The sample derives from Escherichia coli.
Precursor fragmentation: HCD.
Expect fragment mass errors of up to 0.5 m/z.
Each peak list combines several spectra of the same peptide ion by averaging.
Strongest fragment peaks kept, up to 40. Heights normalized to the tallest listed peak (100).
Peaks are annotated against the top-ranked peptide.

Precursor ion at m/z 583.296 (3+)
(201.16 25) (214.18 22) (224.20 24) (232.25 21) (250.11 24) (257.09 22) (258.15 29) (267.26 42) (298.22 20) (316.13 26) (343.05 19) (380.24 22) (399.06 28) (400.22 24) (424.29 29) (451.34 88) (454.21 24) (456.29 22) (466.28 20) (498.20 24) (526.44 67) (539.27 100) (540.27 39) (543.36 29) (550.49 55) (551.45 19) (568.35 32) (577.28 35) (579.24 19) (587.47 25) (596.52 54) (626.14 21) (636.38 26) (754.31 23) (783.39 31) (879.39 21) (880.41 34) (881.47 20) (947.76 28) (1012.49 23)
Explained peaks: {"y4": 451.34, "y5": 550.49, "parent-H2O^3+": 577.28, "b9": 1012.49, "y3": 380.24, "y5 M+1": 551.45}
Peptide: Q[-17.0265]LAEDPFNNWVAL[+6.0201]NK (prob. 90%)
Modified residues: cyclisation to pyroglutamate on Q1 and a heavy SILAC label on L13
Elemental formula: C74[13C]6H116N20O24
Intensity explained: 19%
Source protein: Small ribosomal subunit protein bS1 (rpsA, P0AG67)
Position in protein: 435-449
Taxon: Escherichia coli
Order not shown by the fragments: Q1-N9, L13-K15